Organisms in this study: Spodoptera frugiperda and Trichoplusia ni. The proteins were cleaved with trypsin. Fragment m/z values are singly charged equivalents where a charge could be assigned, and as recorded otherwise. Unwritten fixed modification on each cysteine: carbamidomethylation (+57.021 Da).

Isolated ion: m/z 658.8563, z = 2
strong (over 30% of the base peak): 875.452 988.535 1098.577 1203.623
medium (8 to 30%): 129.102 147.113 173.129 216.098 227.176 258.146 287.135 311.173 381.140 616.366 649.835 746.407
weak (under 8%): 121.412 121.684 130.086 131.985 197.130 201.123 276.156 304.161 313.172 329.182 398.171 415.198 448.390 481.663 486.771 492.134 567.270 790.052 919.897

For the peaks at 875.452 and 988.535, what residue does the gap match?
With a residue mass of 113.084, leucine or isoleucine (L/I) matches the gap of 113.083.

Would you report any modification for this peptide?
No, nothing to report.

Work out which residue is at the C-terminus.
K, lysine.

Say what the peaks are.
- 147.113: y1+ +K
- 276.156: y2+ +E
- 746.407: y6+
- 875.452: y7+ +E
- 988.535: y8+ +L
- 1203.623: y10+ +SQ
- 201.123: b2+ +IS
- 329.182: b3+ +Q
- 129.102: y1-H2O+
- 130.086: y1-NH3+
- 258.146: y2-H2O+
- 1098.577: y9-H2O+
- 311.173: b3-H2O+
- 173.129: a2+
- 216.098: internal SQ

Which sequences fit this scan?
ISQLENDKIEK (almost certain)

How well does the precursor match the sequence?
The calculated value is m/z 658.8564, and the resulting error is -0.2 ppm.

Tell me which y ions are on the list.
y1, y2, y6, y7, y8 and y10.

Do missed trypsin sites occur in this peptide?
1 missed, following K8.